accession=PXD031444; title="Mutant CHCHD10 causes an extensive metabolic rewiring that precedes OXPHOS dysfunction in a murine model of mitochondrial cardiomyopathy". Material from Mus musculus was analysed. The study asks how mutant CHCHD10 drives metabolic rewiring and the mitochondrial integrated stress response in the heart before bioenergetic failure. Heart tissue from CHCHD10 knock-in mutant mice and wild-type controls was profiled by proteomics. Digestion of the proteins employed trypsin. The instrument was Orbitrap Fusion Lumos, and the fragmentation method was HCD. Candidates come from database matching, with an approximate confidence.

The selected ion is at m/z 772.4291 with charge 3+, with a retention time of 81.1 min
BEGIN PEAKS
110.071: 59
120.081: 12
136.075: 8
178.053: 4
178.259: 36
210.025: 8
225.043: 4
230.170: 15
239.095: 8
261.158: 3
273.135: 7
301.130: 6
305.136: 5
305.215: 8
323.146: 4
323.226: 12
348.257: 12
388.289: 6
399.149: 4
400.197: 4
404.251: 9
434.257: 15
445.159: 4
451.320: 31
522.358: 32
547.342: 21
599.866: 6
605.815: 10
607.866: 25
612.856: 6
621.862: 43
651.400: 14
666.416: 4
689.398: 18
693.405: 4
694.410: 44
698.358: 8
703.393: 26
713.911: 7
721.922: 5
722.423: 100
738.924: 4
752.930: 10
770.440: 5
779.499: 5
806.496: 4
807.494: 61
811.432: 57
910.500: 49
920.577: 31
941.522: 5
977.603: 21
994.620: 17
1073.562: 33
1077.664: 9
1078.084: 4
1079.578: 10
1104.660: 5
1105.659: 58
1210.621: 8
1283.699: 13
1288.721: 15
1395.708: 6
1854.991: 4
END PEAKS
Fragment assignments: 110.071 is immonium H | 120.081 is immonium F | 136.075 is immonium Y | 261.158 is internal LF | 273.135 is internal HY-CO | 301.130 is internal HY | 305.215 is tag ion | 323.146 is internal GQH | 400.197 is internal HYV | 434.257 is b1 | 451.320 is y1 | 522.358 is y2 | 547.342 is b2 | 605.815 is y7^2 | 612.856 is b8-H2O^2 | 621.862 is b8^2 | 651.400 is y3 | 666.416 is a3 | 694.410 is b3 | 698.358 is y9^2 | 703.393 is b9^2 | 752.930 is b10^2 | 779.499 is a4 | 807.494 is b4 | 811.432 is y4 | 910.500 is y5 | 920.577 is b5 | 941.522 is y13^2 | 977.603 is b6 | 1073.562 is y6 | 1077.664 is a7 | 1105.659 is b7 | 1210.621 is y7 | 1395.708 is y9
Peptide candidates:
1. [+304.2071]-ELFLLGQHYVC[+57.0215]EAK[+304.2071] - 99%
Mods: a TMTpro tag on the N-terminus, carbamidomethylation on C11 and a TMTpro tag on K14
Monoisotopic mass: 2314.2641 Da
Precursor mass error: +0.6 ppm
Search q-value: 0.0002
Source protein: KIF-binding protein (Kifbp, Q6ZPU9)
Taxon: Mus musculus
Measured neutral mass: 2314.265 Da
Order taken from the database: none